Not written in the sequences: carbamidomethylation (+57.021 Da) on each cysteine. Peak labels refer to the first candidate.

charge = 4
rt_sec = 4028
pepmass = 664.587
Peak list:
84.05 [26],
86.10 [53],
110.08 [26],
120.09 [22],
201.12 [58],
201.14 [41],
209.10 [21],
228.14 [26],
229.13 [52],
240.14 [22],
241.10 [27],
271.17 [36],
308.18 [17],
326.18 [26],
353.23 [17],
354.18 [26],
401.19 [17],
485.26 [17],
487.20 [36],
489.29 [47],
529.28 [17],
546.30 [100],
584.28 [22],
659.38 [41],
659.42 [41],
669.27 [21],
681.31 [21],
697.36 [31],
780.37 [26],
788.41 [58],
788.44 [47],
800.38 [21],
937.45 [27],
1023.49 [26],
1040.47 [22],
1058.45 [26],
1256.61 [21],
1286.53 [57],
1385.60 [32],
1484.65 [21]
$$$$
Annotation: 489.29 [y5]; 546.30 [y6 +G]; 659.38 [y7 +L]; 788.41 [y8 +E]; 229.13 [b2 +DL]; 487.20 [b4 +EE]; 800.38 [b7 +IEA]; 937.45 [b8 +H]; 1286.53 [b11 +AYD]; 1385.60 [b12 +V]; 1484.65 [b13 +V]; 271.17 [y2-NH3]; 529.28 [y6-NH3]; 201.12 [a2]; 209.10 [int. AH]; 485.26 [int. LEEI]
Ranking: {"DLEEIEAHAYDVVLNGVELGGGSIR": "weak", "DIEEIEAHAYDVVLNGVELGGGSIR": "weak"}
Measured neutral mass: 2654.319 Da

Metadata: The sample: organism: Helicobacter pylori. The peptides result from digestion with trypsin.